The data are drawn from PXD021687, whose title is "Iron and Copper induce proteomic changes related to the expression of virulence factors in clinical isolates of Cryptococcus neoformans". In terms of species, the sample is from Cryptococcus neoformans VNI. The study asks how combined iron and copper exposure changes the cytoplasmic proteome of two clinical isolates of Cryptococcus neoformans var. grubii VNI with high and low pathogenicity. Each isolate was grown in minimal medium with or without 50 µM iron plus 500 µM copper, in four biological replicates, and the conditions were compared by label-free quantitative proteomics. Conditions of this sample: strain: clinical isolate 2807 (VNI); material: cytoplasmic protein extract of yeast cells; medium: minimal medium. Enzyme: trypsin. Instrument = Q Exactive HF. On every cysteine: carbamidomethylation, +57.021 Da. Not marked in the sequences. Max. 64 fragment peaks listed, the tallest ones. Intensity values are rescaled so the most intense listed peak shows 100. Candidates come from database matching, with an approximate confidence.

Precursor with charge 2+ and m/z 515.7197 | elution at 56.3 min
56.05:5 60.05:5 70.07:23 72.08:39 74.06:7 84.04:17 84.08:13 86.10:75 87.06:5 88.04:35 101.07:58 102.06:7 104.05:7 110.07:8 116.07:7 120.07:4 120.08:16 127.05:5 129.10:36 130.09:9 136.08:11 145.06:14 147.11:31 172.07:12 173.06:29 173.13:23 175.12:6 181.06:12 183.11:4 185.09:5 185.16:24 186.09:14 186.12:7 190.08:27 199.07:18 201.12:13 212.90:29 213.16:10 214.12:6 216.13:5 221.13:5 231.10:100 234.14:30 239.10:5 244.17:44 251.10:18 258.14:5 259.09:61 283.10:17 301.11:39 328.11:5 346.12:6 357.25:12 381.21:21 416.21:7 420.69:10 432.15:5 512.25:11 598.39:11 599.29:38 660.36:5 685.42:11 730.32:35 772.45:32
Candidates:
  DGQMSMFSK	0.99
Formula: C42H67N11O15S2
Theoretical neutral mass: 1029.4260 Da
Mass error: -1.1 ppm
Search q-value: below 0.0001
Source protein: Catalase (CNAG_04981, J9VLB9)
Residues: 399-407
Taxon: Cryptococcus neoformans
Observed mass: 1029.425 Da
Peak annotations: 101.07 -> Q immonium | 301.11 -> b3 | 599.29 -> y5 | 129.10 -> y1-H2O | 730.32 -> y6 | 88.04 -> a1 | 147.11 -> y1 | 234.14 -> y2 | 173.06 -> b2 | 381.21 -> y3 | 283.10 -> b3-H2O | 84.04 -> Q-NH3 immonium | 120.08 -> F immonium | 145.06 -> a2 | 84.08 -> K-NH3 immonium | 512.25 -> y4 | 420.69 -> y7-H2O++ | 130.09 -> y1-NH3 | 104.05 -> M immonium | 216.13 -> y2-H2O | 60.05 -> S immonium | 432.15 -> b4